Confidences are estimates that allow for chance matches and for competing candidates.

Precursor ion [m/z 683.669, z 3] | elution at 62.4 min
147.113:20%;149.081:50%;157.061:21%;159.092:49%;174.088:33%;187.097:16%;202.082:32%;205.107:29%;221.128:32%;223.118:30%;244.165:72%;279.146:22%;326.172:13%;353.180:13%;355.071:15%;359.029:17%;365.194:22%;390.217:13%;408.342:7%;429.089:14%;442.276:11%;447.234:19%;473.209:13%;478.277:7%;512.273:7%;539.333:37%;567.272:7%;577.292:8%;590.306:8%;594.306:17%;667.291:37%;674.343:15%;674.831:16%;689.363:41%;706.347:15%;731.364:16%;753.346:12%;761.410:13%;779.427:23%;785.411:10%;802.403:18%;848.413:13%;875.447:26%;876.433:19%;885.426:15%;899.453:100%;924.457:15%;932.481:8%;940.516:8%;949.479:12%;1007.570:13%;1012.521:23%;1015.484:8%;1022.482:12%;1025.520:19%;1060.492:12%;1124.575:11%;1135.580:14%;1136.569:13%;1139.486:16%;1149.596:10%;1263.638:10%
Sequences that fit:
#1 NSDENILNHLPAHFNWK | 99%
PTMs: none; Monoisotopic mass: 2047.9864 Da; Protein: Glutamine-dependent NAD(+) synthetase, putative (PF3D7_0926700, Q8I2P2); Position in protein: 412-428; Precursor neutral mass: 2047.985 Da; Stretches of unproven order: N1-S2, D3-L7, H9-L10, N15-W16
Interpreted peaks: y1 at 147.113, y3 at 447.234, y4 at 594.306, y5 at 731.364, y6 at 802.403, y7 at 899.453, y9 at 1149.596, y10 at 1263.638, y15++ at 924.457, b2 at 202.082, b10-NH3++ at 567.272, a2 at 174.088, internal LNH at 365.194, internal ILNH at 478.277, internal PAHFNW at 753.346, W immonium at 159.092

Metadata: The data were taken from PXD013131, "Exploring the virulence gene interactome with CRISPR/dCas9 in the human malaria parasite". The sample under study is from Plasmodium falciparum 3D7. Conditions of this sample: strain: 3D7. The digesting enzyme was trypsin. Peptides were fragmented with HCD and the spectra were recorded on Q Exactive HF-X.